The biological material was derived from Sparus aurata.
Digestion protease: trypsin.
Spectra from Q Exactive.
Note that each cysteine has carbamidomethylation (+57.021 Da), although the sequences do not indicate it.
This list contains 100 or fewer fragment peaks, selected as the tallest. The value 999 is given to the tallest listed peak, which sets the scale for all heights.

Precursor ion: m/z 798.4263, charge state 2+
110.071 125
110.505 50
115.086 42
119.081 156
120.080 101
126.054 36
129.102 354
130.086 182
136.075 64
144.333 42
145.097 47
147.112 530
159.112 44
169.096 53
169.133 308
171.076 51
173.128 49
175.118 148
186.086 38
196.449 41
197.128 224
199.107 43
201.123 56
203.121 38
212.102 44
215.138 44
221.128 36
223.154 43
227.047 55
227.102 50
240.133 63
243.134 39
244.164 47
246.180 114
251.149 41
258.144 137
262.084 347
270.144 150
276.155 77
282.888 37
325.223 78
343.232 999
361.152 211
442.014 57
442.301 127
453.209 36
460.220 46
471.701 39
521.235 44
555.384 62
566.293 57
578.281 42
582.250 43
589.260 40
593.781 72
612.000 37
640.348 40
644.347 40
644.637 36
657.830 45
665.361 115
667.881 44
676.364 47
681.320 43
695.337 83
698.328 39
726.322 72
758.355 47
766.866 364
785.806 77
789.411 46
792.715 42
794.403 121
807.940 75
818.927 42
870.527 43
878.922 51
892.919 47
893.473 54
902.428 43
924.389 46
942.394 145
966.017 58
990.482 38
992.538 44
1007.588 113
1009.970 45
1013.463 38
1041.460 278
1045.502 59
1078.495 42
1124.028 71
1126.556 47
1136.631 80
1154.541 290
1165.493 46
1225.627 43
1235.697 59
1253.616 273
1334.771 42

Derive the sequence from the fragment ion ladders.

The precursor ion (m/z 798.4263, charge 2+) has a neutral mass of 1594.838 Da.

y-ion ladder, read starting at the C-terminus, from H2O plus a proton (19.018):
y1 147.112: +128.094 = K
y2 246.180: +99.068 = V
y3 343.232: +97.052 = P
y4 442.301: +99.069 = V
y5 555.384: +113.083 = L/I
y 870.527: +315.143 = a stretch of undetermined residues
y 1007.588: +137.061 = H
y 1136.631: +129.043 = E
y 1235.697: +99.066 = V
y 1334.771: +99.074 = V
The last y ion falls 261.07 short of MH+, which corresponds to tentatively C(+57.02) + T, or M(+15.99) + N, order unknown

b series, read from the N-terminus, beginning at a proton (1.007):
b2 262.084: +261.077 = tentatively C(+57.02) + T, or M(+15.99) + N, order unknown
b3 361.152: +99.068 = V
b4 460.220: +99.068 = V
b5 589.260: +129.040 = E
b6 726.322: +137.062 = H
b8 942.394: +216.072 = tentatively D + T, or E + S, order unknown
b9 1041.460: +99.066 = V
b10 1154.541: +113.081 = L/I
b11 1253.616: +99.075 = V
Beyond the last b ion, up to the whole peptide (MH+, less water): 324.22 = a stretch of undetermined residues

These steps get as far as [261.077 Da]VVEH[216.072 Da]VLVPVK, leaving the gaps open. L stands for leucine or isoleucine, which have the same mass.

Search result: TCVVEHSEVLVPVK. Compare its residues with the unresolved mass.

Gap 261.077 -> TC(+57.02) (261.078)
Gap 216.072 -> SE (216.075)
Peptide mass: 1594.839 Da (calculated).

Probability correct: 99%
Marked peaks:
147.112	y1+
246.180	y2+
343.232	y3+
442.301	y4+
555.384	y5+
870.527	y8+
1007.588	y9+
1136.631	y10+
1235.697	y11+
1334.771	y12+
667.881	y12++
262.084	b2+
361.152	b3+
460.220	b4+
589.260	b5+
726.322	b6+
942.394	b8+
471.701	b8++
1041.460	b9+
521.235	b9++
1154.541	b10+
1253.616	b11+
129.102	y1-H2O+
130.086	y1-NH3+
325.223	y3-H2O+
924.389	b8-H2O+
698.328	a6+
1013.463	a9+
1126.556	a10+
1225.627	a11+
789.411	precursor-H2O++
169.133	internal-VP-CO
197.128	internal-VP
453.209	internal-VEHS
110.071	Imm-H